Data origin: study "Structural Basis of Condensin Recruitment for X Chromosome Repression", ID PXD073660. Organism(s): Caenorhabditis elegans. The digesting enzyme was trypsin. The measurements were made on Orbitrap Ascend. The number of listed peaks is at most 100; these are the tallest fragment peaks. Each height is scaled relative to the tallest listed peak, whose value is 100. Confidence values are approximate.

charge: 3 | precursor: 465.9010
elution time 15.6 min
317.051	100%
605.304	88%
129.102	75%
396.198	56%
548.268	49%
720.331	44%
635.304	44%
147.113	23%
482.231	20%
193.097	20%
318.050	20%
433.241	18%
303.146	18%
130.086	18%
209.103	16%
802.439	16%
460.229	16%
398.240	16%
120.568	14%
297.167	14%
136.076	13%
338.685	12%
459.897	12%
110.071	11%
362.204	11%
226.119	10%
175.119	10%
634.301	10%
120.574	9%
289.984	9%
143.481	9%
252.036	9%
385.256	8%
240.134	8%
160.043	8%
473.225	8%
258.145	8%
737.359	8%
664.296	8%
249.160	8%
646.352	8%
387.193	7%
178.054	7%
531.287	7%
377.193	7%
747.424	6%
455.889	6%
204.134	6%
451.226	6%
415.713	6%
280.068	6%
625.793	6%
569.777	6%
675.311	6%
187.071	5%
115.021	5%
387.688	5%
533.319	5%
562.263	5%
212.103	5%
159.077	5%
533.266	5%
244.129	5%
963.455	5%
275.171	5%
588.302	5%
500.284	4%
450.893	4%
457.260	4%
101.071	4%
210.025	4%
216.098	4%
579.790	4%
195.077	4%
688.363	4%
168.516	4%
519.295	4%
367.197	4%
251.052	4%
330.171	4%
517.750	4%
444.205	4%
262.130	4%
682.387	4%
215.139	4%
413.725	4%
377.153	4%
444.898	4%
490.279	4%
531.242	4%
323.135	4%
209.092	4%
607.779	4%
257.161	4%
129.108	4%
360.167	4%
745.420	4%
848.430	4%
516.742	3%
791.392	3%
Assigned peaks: 147.11 = y1; 275.17 = y2; 362.20 = y3; 433.24 = y4; 548.27 = y5; 338.69 = y6^2; 791.39 = y7; 396.20 = y7^2; 588.30 = y10^2; 377.19 = b2; 490.28 = b3; 605.30 = b4; 720.33 = b5; 848.43 = b6; 963.46 = b7; 482.23 = b7^2; 517.75 = b8^2; 129.10 = y1-18; 130.09 = y1-17; 257.16 = y2-18; 258.15 = y2-17; 531.24 = y5-17; 330.17 = y6-17^2; 387.19 = y7-18^2; 387.69 = y7-17^2; 579.79 = y10-17^2; 360.17 = b2-17; 415.71 = b6-18^2; 473.23 = b7-18^2; 193.10 = a1; 459.90 = precursor-18^3; 460.23 = precursor-17^3; 159.08 = int. AS; 187.07 = int. DA; 216.10 = int. SQ; 244.13 = int. DK; 101.07 = imm(Q); 136.08 = imm(Y)
Possible identities:
#1 [+57.0215]-YRIDDKDASQK (highly likely, 85%)
Modifications: carbamidomethylation on the N-terminus
Share of listed intensity explained: 51%
Cleavages seen: 10 of 10